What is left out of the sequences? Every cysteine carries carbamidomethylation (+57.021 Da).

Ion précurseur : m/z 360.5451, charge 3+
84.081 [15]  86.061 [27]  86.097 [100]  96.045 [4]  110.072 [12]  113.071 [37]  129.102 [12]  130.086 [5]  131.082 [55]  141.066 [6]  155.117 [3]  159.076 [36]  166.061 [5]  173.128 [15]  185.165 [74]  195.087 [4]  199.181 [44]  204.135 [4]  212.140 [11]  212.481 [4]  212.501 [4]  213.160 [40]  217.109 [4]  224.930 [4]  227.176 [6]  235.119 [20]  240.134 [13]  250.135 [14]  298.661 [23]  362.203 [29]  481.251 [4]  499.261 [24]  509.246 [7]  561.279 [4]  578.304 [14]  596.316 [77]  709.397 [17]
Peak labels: {"y2 +GK": 204.14, "y4 +GT": 362.20, "y5 +H": 499.26, "y5^2": 250.14, "y6 +P": 596.32, "y6^2": 298.66, "y7 +L": 709.40, "b2 +GT": 159.08, "y1-18": 129.10, "y1-17": 130.09, "y5-18": 481.25, "y6-18": 578.30, "b2-18": 141.07, "b3-18": 240.13, "a2": 131.08, "internal VI-28": 185.17, "internal HG": 195.09, "internal IL-28": 199.18, "internal VI": 213.16, "internal IL": 227.18, "internal PH": 235.12, "imm K-17": 84.08, "imm L/I": 86.10, "imm H": 110.07}
Interpretation: GTVILPHGTGK 99%
PTMs: none
Calculated mass: 1078.6135 Da
Precursor error: -0.0 ppm
Matched intensity: 83%
Backbone bonds with an ion: 6 of 10
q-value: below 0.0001
Neutral mass: 1078.613 Da

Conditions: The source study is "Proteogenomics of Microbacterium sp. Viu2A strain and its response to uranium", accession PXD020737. Origin (species): Microbacterium sp. Conditions of this sample: strain: Viu2A. Cleavage enzyme: trypsin. Source instrument: Q Exactive HF.